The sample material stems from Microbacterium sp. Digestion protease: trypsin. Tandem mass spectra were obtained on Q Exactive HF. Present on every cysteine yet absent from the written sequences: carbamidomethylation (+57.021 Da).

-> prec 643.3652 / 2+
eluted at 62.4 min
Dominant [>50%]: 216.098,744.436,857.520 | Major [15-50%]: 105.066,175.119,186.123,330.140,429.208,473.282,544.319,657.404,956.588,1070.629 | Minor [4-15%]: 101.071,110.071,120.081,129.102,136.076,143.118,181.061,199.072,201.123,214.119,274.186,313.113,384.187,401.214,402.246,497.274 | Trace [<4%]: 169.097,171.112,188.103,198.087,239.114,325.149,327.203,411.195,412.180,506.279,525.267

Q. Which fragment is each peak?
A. 101.071 (immonium Q), 175.119 (y(1)), 186.123 (internal-NV-CO), 188.103 (a(2)), 198.087 (b(2)-H2O), 199.072 (b(2)-NH3), 201.123 (internal-LS), 214.119 (internal-NV), 216.098 (b(2)), 274.186 (y(2)), 313.113 (b(3)-NH3), 327.203 (internal-NVL), 330.140 (b(3)), 401.214 (a(4)), 402.246 (y(3)), 411.195 (b(4)-H2O), 412.180 (b(4)-NH3), 429.208 (b(4)), 473.282 (y(4)), 525.267 (b(5)-NH3), 544.319 (y(5)), 657.404 (y(6)), 744.436 (y(7)), 857.520 (y(8)), 956.588 (y(9)), 1070.629 (y(10))

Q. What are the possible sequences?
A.
1. SQNVLSLAAQVR | confident, 99%

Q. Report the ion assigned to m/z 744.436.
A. m/z 744.436 is labelled y(7), which refers to the last 7 residues (SLAAQVR), charge 1+.

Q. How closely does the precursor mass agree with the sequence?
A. The theoretical m/z is 643.3648, which gives an error of +0.7 ppm.